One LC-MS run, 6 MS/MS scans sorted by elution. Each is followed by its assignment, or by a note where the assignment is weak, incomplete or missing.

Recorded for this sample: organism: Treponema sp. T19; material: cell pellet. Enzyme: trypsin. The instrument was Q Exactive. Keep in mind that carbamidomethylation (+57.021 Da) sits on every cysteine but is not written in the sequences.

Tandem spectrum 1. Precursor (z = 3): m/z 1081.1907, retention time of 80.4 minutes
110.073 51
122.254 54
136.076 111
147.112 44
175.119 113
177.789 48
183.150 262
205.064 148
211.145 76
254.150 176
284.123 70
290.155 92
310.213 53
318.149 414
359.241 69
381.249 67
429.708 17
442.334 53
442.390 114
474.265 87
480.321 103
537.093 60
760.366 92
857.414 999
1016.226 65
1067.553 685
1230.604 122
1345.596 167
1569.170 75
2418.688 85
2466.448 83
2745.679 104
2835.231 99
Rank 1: M[Oxidation]GIPIVAVVDTNCNPEGIDYPIPGNDDAIR
Match confidence: 90%
Elemental formula: C139H221N37O48S2
Monoisotopic mass: 3240.5431 Da
Error: +2.2 ppm
Residues whose order the peaks leave open: M1-G2, P4-D19, P21-I22, G24-D26, A28-I29
Peak annotations: 136.076: imm(Y), 175.119: y1, 183.150: int IP-CO, 205.064: b2, 211.145: int IP, 254.150: b3-CH4SO, 284.123: int PEG, 290.155: a3, 310.213: int PIV, 318.149: b3, 359.241: y3, 381.249: int GIPI, 474.265: y4, 480.321: int PIVAV, 760.366: y7, 857.414: y8, 1067.553: y10, 1230.604: y11

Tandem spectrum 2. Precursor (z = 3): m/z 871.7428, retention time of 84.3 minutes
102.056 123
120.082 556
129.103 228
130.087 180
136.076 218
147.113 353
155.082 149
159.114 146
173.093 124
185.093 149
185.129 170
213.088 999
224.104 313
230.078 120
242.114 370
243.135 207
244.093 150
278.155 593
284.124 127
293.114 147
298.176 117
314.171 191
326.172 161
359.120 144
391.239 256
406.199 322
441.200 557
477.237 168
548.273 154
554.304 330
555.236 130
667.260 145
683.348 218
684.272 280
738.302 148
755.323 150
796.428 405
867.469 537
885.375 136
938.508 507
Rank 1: ATSVGDEGGFAPDIDNEAALEYIMK
Match confidence: 90%
Elemental formula: C113H173N27O42S
Monoisotopic mass: 2612.1952 Da
Error: +4.3 ppm
Residues whose order the peaks leave open: A1-T2, S3-E17
Peak annotations: 102.056: imm(E), 120.082: imm(F), 129.103: y1-H2O, 130.087: y1-NH3, 136.076: imm(Y), 147.113: y1, 155.082: b2-H2O, 173.093: b2, 185.093: int PD-CO, 185.129: int AL, 213.088: int PD, 230.078: int DN, 242.114: b3-H2O, 243.135: int LE, 244.093: int NE, 278.155: y2, 284.124: int APD, 293.114: int EY, 314.171: int ALE, 326.172: int PDI, 359.120: int DNE, 391.239: y3, 406.199: int LEY, 441.200: int PDID, 477.237: int ALEY, 554.304: y4, 683.348: y5, 796.428: y6, 867.469: y7, 938.508: y8

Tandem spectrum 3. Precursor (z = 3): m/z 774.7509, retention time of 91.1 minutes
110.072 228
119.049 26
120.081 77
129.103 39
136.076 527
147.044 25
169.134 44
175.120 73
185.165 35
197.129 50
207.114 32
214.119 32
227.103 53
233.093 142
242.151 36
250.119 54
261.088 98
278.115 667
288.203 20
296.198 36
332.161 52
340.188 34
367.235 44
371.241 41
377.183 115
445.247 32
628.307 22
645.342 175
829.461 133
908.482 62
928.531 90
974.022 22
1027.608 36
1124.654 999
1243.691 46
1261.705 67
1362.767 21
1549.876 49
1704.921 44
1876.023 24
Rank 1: YNVIQLNDTHPVVAIPELMR
Match confidence: 99%
Elemental formula: C104H168N28O30S
Monoisotopic mass: 2321.2202 Da
Error: +4.6 ppm
Residues whose order the peaks leave open: Y1-N2, I4-Q5, L6-D8, A14-I15, P16-M19
Peak annotations: 110.072: imm(H), 136.076: imm(Y), 169.134: int PV-CO, 175.120: y1, 197.129: int PV, 214.119: int NV, 227.103: int PE, 242.151: int IQ, 250.119: a2, 261.088: b2-NH3, 278.115: b2, 296.198: int PVV, 340.188: int IPE, 367.235: int PVVA, 377.183: b3, 628.307: y5-NH3, 645.342: y5, 829.461: y7, 908.482: y16-NH3++, 928.531: y8, 1027.608: y9, 1124.654: y10, 1243.691: y11-H2O, 1261.705: y11, 1362.767: y12, 1704.921: y15

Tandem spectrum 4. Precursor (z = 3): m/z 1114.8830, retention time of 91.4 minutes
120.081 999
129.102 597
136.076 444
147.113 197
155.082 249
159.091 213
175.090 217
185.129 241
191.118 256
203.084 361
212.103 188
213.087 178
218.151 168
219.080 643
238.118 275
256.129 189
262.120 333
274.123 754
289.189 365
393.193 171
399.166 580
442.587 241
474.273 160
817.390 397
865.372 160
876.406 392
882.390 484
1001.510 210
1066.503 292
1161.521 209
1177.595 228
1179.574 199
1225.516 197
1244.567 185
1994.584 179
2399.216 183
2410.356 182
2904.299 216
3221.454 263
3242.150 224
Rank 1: IAFDSVNLDVKDYLVGPTAVAM[Oxidation]MSEDANAAAK
Match confidence: 30%
Lower-ranked matches: IAFDSVNLDVKDYLVGPTAVAMM[Oxidation]SEDANAAAK 30%; none of these 40%
Positional isomers that this scan does not fully resolve.
Peak annotations for the first candidate: 120.081: imm(F), 129.102: y1-H2O, 136.076: imm(Y), 147.113: y1, 185.129: b2, 218.151: y2, 238.118: int GPT-H2O, 256.129: int GPT, 289.189: y3, 474.273: y5, 876.406: y9, 1001.510: b19-NH3++, 1161.521: y12-CH4SO, 1225.516: y12

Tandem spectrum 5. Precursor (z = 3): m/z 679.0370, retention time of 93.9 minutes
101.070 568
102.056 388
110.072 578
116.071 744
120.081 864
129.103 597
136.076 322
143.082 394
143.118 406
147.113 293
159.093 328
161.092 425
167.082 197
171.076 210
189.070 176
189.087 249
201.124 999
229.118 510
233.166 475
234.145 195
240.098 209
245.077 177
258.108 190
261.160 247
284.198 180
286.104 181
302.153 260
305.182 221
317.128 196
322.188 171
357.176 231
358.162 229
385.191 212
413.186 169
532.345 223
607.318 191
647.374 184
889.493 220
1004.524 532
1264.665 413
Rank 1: VEQMGIIFIDEIDKVASK
Match confidence: 99%
Elemental formula: C91H151N21O29S
Monoisotopic mass: 2034.0707 Da
Error: +9.1 ppm
Residues whose order the peaks leave open: V1-E2, M4-I9, E11-I12, K14-V15
Peak annotations: 101.070: imm(Q), 102.056: imm(E), 120.081: imm(F), 129.103: y1-H2O, 147.113: y1, 201.124: a2, 229.118: b2, 234.145: y2, 284.198: int GII, 302.153: int MGI, 305.182: y3, 317.128: int QMG, 357.176: b3, 358.162: int IDE, 532.345: y5, 647.374: y6, 889.493: y8, 1004.524: y9

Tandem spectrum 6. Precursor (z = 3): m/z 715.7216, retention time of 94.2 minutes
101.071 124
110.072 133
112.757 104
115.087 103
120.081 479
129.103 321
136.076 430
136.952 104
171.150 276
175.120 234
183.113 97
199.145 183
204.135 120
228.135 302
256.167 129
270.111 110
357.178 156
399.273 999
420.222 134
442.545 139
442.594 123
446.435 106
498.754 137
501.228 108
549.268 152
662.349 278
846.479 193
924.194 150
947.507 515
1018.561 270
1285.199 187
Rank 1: NIEEGGSLTIIATALIETGSR
Match confidence: 90%
Elemental formula: C91H157N25O34
Monoisotopic mass: 2144.1325 Da
Error: +4.9 ppm
Residues whose order the peaks leave open: N1-I2, E4-I11, A12-T13, A14-L15, T18-S20
Peak annotations: 175.120: y1, 228.135: b2, 357.178: b3, 420.222: y4, 549.268: y5, 662.349: y6, 846.479: y8, 1018.561: y10